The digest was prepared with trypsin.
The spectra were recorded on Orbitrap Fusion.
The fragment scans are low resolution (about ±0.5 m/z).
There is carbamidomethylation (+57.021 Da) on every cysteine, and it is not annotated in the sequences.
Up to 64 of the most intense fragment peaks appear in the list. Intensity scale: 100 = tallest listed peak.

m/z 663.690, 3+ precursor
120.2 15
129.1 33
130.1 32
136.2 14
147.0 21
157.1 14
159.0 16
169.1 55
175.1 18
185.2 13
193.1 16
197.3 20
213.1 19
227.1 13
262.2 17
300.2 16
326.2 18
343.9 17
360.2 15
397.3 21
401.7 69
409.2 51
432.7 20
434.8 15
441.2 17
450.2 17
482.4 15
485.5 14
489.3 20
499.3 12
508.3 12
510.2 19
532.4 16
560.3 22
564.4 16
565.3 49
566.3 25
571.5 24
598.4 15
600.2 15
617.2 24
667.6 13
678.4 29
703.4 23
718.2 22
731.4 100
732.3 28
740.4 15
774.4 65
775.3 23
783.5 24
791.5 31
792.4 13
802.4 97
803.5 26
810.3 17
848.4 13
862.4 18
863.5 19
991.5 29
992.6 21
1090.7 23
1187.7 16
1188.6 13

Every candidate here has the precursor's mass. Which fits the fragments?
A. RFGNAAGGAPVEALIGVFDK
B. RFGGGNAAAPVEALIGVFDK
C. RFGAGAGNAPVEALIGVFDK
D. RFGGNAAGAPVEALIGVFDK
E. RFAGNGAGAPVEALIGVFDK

Choose C, RFGAGAGNAPVEALIGVFDK. Looking at matched b and y ions, we get 19 for A, 18 for B, 22 for C, 19 for D and 19 for E.

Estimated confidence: 99%
Assignments: y(1)+ 147.0 | y(2)+ 262.2 | y(3)+ 409.2 | y(4)+ 508.3 | y(5)+ 565.3 | y(6)+ 678.4 | y(7)+ 791.5 | y(8)+ 862.4 | y(9)+ 991.5 | y(10)+ 1090.7 | y(11)+ 1187.7 | b(5)+ 489.3 | b(6)+ 560.3 | b(7)+ 617.2 | b(8)+ 731.4 | b(9)+ 802.4 | b(9)++ 401.7 | b(10)++ 450.2 | b(12)++ 564.4 | a(1)+ 129.1 | b(13)++ or b(7)-NH3+ 600.2 | y(7)-NH3+ or a(9)+ 774.4 | F immonium 120.2 | b(8)+ 13C 732.3 | y(7)+ 13C 792.4 | b(9)+ 13C 803.5 | y(9)+ 13C 992.6 | y(11)+ 13C 1188.6